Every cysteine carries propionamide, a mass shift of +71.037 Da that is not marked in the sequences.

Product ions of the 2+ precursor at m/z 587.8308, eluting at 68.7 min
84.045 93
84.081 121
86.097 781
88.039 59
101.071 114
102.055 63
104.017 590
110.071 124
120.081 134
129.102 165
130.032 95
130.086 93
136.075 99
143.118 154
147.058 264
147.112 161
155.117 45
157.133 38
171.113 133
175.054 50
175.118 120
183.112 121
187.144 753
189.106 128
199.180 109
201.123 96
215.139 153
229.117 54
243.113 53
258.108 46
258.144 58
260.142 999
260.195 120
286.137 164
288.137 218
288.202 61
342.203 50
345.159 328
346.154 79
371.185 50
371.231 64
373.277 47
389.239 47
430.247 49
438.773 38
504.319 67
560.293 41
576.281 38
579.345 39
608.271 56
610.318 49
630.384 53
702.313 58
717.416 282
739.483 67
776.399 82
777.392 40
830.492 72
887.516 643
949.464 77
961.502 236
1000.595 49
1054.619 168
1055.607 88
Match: CLGISLQELK [high]
Mods: only the fixed ones | Chemical formula: C51H91N13O16S | Monoisotopic mass: 1173.6427 Da | Bonds covered: 8 of 9 | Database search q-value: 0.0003 | Source protein: N-acetylgalactosamine kinase (GALK2, A0AAA9SZH8) | Location: 336-345 | Observed mass: 1173.647 Da
Annotation:
84.045  imm. E-H2O
84.081  imm. K-NH3
86.097  imm. L/I
101.071  imm. Q
102.055  imm. E
129.102  y(1)-H2O
130.086  y(1)-NH3
143.118  int(LG-CO)
147.058  a(1)
147.112  y(1)
171.113  int(LG)
183.112  int(IS-H2O)
201.123  int(IS)
258.108  int(QE)
258.144  int(GIS)
260.142  a(2)
260.195  y(2)
288.137  b(2)
345.159  b(3)
371.231  y(3)-H2O
389.239  y(3)
630.384  y(5)
717.416  y(6)
830.492  y(7)
887.516  y(8)
1000.595  y(9)

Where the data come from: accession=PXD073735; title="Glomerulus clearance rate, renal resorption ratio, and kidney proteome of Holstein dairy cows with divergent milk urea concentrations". Source species: Bos taurus. Sample details: strain: German Holstein; material: kidney cortex and medulla; medium: total mixed ration, 15% crude protein. enzyme=trypsin. MS used: Q Exactive HF.